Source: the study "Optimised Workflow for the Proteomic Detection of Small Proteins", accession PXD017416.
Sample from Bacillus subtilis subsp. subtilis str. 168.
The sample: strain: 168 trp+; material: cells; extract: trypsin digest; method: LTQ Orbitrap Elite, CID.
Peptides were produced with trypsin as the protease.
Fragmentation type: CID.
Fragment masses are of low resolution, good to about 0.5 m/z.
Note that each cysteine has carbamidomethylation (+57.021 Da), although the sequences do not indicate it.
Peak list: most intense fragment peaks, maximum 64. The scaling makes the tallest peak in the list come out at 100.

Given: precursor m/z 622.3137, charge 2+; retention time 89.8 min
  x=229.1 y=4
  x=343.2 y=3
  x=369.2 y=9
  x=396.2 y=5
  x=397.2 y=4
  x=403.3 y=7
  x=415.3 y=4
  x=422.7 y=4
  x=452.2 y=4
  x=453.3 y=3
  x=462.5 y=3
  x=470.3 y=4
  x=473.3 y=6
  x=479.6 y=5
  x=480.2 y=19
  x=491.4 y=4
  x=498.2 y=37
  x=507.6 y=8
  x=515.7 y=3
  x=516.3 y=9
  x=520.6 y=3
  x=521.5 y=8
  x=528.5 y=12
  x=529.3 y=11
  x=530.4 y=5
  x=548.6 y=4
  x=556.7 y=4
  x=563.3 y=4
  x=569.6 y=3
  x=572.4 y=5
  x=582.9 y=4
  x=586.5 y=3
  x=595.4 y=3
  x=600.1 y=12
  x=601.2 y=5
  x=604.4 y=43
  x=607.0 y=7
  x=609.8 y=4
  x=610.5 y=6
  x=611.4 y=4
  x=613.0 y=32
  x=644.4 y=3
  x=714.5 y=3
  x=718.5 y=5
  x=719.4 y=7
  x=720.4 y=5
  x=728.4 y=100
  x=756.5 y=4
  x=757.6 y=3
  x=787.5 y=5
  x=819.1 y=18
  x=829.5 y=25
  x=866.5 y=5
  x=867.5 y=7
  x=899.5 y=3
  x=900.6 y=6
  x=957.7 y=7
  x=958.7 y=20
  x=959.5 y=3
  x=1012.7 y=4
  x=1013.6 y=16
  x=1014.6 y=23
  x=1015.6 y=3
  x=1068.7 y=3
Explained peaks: 403.3 (y3), 728.4 (y6), 829.5 (y7), 415.3 (b4), 498.2 (b5-H2O), 516.3 (y4 or b5), 613.0 (parent-H2O^2)
Interpretation: EN[Deamidated]GLTPDIIDR - 90%
Molecular formula: C52H86N14O21
Error: +2.9 ppm
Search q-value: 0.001
Protein match: Gamma-glutamyl phosphate reductase (proA, P39821)
Position in protein: 57-67
Organism: Bacillus subtilis
Stretches of unproven order: E1-L4, P6-I8, I9-R11